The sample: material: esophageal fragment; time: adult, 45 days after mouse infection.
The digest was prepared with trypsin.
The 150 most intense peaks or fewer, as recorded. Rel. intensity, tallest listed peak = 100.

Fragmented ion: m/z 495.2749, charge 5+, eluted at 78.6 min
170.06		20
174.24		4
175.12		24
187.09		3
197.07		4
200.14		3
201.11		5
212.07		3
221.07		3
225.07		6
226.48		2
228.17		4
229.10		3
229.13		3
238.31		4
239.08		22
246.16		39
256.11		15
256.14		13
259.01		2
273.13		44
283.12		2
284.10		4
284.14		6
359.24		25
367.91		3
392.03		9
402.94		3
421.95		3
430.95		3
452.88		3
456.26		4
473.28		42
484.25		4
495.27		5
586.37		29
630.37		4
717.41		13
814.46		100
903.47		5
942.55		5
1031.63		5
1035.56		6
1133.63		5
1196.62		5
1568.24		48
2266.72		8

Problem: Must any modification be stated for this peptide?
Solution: No modifications to list.

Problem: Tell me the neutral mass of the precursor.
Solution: 2471.338 Da, where the mass equals 5 times (m/z − 1.00728).

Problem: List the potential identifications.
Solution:
#1 NWPWWRLYTKVKPMLNIAR [secure, 99%]

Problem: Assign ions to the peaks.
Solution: 175.12 (y1), 246.16 (y2), 359.24 (y3), 473.28 (y4), 586.37 (y5), 717.41 (y6), 814.46 (y7), 942.55 (y8), 630.37 (y15+++), 229.13 (y2-NH3), 456.26 (y4-NH3), 283.12 (b2-H2O), 284.10 (b2-NH3), 273.13 (a2), 201.11 (int. PM-CO), 228.17 (int. KV), 229.10 (int. PM), 256.14 (int. WP-CO), 284.14 (int. WP)

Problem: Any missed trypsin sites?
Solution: Yes, 2: after R6 and K10.